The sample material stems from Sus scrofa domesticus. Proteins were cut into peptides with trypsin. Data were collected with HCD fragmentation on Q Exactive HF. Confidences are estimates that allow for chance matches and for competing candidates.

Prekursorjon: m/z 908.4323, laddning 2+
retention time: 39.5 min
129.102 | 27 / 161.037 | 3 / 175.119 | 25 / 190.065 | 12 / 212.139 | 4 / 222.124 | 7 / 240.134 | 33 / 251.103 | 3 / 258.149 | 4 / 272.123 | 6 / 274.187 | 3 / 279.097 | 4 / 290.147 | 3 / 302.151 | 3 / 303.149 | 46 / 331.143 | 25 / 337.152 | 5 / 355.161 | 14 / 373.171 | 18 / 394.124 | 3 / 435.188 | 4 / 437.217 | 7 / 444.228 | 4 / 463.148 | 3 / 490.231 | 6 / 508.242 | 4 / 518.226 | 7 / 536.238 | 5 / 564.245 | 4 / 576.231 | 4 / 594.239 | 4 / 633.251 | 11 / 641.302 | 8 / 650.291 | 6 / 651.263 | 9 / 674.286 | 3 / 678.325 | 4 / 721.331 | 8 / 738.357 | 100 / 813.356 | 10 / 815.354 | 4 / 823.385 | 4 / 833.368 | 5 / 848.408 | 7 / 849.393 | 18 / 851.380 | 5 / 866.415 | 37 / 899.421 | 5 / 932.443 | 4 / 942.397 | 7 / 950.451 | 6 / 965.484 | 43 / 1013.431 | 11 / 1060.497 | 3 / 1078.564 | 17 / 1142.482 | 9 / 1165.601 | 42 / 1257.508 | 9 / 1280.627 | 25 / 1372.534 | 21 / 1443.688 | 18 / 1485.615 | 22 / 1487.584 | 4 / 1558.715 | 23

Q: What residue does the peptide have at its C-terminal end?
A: The residue is arginine (R).

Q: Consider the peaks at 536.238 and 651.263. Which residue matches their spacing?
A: Measured gap 115.025 versus residue mass 115.027: a match to aspartate (D).

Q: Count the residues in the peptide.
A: Length: 15 residues.

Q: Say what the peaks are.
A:
y1 +R	175.12
y2 +D	290.15
y3 +F	437.22
y5 +GF	641.30
y6 +P	738.36
y7 +Q	866.42
y8 +V	965.48
y9 +L	1078.56
y10 +S	1165.60
y11 +D	1280.63
y12 +Y	1443.69
y13 +D	1558.72
b2 +EK	258.15
b3 +D	373.17
b4 +Y	536.24
b5 +D	651.26
b7 +SL	851.38
b8 +V	950.45
y6-NH3	721.33
y7-H2O	848.41
y7-NH3	849.39
b2-H2O	240.13
b3-H2O	355.16
b4-H2O	518.23
b5-H2O	633.25
b7-H2O	833.37
b8-H2O	932.44
b9-H2O	1060.50
a4	508.24
a7	823.39
prec-H2O++	899.42
internal DY-CO	251.10
internal DY	279.10
internal PGF	302.15
internal DYD	394.12
internal PGFFD	564.25

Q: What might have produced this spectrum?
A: EKDYDSLVQPGFFDR
Confidence in the match: 0.99

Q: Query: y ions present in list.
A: y1, y2, y3, y5, y6, y7, y8, y9, y10, y11, y12 and y13.

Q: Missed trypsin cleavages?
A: No cut occurred after K2, so the count is 1.